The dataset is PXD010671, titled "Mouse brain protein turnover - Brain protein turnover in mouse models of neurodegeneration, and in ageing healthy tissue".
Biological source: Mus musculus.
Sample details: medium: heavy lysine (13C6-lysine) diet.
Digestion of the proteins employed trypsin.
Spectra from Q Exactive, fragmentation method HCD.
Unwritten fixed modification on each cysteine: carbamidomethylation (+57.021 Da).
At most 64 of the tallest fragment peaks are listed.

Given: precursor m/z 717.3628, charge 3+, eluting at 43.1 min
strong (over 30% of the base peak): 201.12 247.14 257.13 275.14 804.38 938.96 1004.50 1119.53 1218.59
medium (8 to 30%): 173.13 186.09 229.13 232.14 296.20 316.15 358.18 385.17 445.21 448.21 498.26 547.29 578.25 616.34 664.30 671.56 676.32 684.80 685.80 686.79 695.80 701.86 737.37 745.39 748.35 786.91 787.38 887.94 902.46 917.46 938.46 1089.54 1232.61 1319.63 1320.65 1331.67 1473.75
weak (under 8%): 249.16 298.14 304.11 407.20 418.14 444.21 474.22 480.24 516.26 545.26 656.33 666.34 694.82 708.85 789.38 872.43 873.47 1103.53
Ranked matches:
  [+26.0157]-FTTSDVAAIETDKEGVQNAK (confidence 75%)
Observed mass: 2149.067 Da
Identified fragments:
201.12  y2-NH3
247.14  a2
257.13  b2-H2O
275.14  b2
304.11  int(TSD)
358.18  b3-H2O
445.21  b4-H2O
578.25  b5
616.34  y6
666.34  y12²⁺
701.86  y13²⁺
737.37  y14²⁺
745.39  y7
748.35  b7
786.91  y15²⁺
787.38  b15-H2O²⁺
873.47  y8
887.94  y17²⁺
938.46  y18²⁺
938.96  y18²⁺ 13C
1089.54  y10
1218.59  y11
1331.67  y12
1473.75  y14